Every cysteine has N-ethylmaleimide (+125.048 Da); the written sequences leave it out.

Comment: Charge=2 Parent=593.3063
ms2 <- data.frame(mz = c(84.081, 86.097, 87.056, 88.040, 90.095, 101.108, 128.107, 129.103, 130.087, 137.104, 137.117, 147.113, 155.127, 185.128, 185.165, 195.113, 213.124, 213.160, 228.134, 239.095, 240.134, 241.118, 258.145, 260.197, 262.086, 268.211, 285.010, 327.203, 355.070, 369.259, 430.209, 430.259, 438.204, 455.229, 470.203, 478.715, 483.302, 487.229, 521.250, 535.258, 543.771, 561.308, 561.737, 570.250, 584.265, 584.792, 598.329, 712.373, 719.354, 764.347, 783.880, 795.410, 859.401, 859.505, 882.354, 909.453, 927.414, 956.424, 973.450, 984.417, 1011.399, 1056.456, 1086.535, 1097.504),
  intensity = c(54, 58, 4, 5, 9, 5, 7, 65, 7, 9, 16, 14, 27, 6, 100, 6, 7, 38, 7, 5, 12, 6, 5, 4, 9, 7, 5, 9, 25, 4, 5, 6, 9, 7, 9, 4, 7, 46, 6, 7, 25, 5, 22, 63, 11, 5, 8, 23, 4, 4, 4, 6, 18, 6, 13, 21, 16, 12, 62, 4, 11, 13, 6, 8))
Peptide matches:
1. VLNM(ox)NDNTLK(+8) | very high, 99%
PTMs: oxidation on M4 and a heavy SILAC label on K10
Elemental formula: C42[13C]6H84N12[15N]2O18S
Calculated monoisotopic mass: 1184.5951 Da
Precursor error: +2.5 ppm
Share of listed intensity explained: 55%
Backbone bonds with an ion: 9 of 9
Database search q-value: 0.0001
Observed mass: 1184.598 Da
Peak annotations:
ion	m/z
imm(L/I)	86.097
imm(N)	87.056
imm(D)	88.040
y1-H2O	137.117
y1	155.127
a2	185.165
b2	213.160
internal LN	228.134
internal NM(ox)	262.086
y2	268.211
b3	327.203
y3	369.259
y7²⁺	430.209
y8-CH4SO²⁺	455.229
y8-NH3²⁺	478.715
y4	483.302
y8²⁺	487.229
y9-NH3²⁺	535.258
y9²⁺	543.771
p-CH4SO²⁺	561.308
p-NH3²⁺	584.792
y5	598.329
y6	712.373
y7-CH4SO	795.410
y7	859.401
y8-CH4SO	909.453
y8-NH3	956.424
y8	973.450
y9	1086.535

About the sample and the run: The sample was taken from Drosophila melanogaster. Proteins were cut into peptides with trypsin. Setup: Q Exactive Plus, HCD.